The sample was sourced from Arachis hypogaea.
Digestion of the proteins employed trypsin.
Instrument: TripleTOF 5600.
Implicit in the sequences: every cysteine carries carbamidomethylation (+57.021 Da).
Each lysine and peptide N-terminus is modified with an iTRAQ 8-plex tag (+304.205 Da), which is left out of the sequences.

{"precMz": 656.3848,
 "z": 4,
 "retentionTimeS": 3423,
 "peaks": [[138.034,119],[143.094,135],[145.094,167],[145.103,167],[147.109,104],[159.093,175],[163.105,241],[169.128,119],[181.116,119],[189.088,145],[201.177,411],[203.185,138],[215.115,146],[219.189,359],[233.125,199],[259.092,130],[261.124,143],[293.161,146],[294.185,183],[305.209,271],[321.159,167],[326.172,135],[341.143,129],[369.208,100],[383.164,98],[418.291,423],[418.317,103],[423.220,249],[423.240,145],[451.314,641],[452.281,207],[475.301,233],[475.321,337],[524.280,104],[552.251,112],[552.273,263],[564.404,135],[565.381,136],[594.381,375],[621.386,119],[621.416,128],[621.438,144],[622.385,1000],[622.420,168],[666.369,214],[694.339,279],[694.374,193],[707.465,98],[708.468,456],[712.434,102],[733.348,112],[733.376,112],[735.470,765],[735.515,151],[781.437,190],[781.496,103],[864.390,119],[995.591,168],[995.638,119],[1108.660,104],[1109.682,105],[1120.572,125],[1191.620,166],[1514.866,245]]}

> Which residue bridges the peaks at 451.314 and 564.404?
The interval measures 113.090 and matches leucine or isoleucine (L/I), residue mass 113.084.

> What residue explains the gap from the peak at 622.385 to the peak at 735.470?
The gap comes to 113.085. The residue that fits is leucine or isoleucine (L/I), residue mass 113.084.

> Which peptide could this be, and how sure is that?
LGFLPYLPPVEEAAISGLK, 99%

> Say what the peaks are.
b3 (622.385), b4 (735.470), y1 (451.314), y4 (708.468), b1 (418.291), a3 (594.381), b2 (475.321), internal PPVE (423.220), y12 (1514.866), b6 (995.591), y2 (564.404), internal PVE (326.172), y3 (621.416), b7 (1108.660)

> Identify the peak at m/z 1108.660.
Assignment for m/z 1108.660: b7, i.e. the first 7 residues (LGFLPYL), charge 1+.

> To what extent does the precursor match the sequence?
The calculated m/z is 656.3896, so the error is -7.3 ppm.

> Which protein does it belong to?
Elongation factor 1-gamma (Ahy_B08g089274, A0A444XX41), residues 141 to 159 (shared; other genes: 1).